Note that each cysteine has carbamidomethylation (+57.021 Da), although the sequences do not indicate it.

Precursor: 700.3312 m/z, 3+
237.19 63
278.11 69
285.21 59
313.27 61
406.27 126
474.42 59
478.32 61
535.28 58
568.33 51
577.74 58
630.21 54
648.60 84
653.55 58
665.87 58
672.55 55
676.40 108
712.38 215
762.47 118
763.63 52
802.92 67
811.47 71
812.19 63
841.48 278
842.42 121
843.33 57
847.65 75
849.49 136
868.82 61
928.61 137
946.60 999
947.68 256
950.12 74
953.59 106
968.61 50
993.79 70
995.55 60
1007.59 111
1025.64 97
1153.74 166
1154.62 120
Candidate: ISYNPDEPSKPSNIESATK + a sodium ion in place of a proton (+21.982 Da) (site open)
Estimated probability: 90%
Alternatives: -
Measured neutral mass: 2097.972 Da
Peak annotations: y9 (946.60), b7 (841.48), y9 isotope (947.68), b6 (712.38), b10 (1153.74), y9-H2O (928.61), y8 (849.49), y4 (406.27), b7 isotope (842.42), b10 isotope (1154.62), y7 (762.47), b9-H2O (1007.59), b9 (1025.64), y6 (648.60), b15 2+ (847.65), y17 2+ (950.12), y15 2+ (811.47), y18 2+ (993.79), b4 (478.32), y5 (535.28), y12 2+ (630.21), y7 isotope (763.63), b10-H2O 2+ (568.33)

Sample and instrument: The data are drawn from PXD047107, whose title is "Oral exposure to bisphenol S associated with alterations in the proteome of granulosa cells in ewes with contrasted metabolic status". Sample: Ovis aries. Recorded for this sample: strain: Ile-de-France; material: granulosa cells from preovulatory follicles; fraction: gel band 3. Protein cleavage by trypsin. For these measurements the instrument was LTQ Orbitrap Velos. Fragment masses are of low resolution, good to about 0.5 m/z.